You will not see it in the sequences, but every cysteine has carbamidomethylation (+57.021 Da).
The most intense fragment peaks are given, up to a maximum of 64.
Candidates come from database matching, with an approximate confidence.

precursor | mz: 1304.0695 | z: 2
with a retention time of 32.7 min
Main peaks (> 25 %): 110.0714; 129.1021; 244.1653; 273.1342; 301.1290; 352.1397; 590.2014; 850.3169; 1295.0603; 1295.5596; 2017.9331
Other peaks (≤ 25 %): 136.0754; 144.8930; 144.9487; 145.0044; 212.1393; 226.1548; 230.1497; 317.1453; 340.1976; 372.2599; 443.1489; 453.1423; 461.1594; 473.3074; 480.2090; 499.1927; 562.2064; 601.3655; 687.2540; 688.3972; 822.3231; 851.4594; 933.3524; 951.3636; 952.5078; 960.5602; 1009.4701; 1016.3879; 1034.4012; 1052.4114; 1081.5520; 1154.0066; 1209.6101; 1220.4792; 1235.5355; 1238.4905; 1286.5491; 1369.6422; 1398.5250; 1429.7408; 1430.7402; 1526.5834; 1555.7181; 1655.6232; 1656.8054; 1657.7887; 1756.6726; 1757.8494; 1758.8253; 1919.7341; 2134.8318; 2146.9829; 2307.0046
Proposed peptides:
- HYCEPYTTWCQETYSQTKPK (prob. 0.99)
Modified residues: only the fixed ones
Precursor error: +1.5 ppm
Explained intensity: 85%
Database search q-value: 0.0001
Species: Homo sapiens
Ion assignments:
y2: 244.17
y3: 372.26
y4: 473.31
y5: 601.37
y6: 688.40
y7: 851.46
y8: 952.51
y9: 1081.55
y10: 1209.61
y11: 1369.64
y12: 1555.72
y16: 2017.93
y16(2+): 1009.47
y17: 2146.98
y18: 2307.00
y18(2+): 1154.01
y19(2+): 1235.54
b2: 301.13
b3: 461.16
b4: 590.20
b5: 687.25
b6: 850.32
b7: 951.36
b8: 1052.41
b9: 1238.49
b10: 1398.53
b11: 1526.58
b12: 1655.62
b13: 1756.67
b14: 1919.73
b16: 2134.83
y1-18: 129.10
y2-18: 226.15
b3-18: 443.15
b7-18: 933.35
b8-18: 1034.40
b9-18: 1220.48
a2: 273.13
a4: 562.21
a6: 822.32
parent-18(2+): 1295.06
parent-17(2+): 1295.56
int(TK-18): 212.14
int(TK): 230.15
int(SQT): 317.15
int(YCE): 453.14
int(TYSQ): 480.21
imm(H): 110.07
imm(Y): 136.08

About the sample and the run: The sample was obtained from Homo sapiens. Recorded for this sample: material: right atrium biopsy; clinical group: mitral valve regurgitation; fraction: 4. The protease here was trypsin. The mass spectrometer used was Q Exactive, with HCD as the fragmentation method.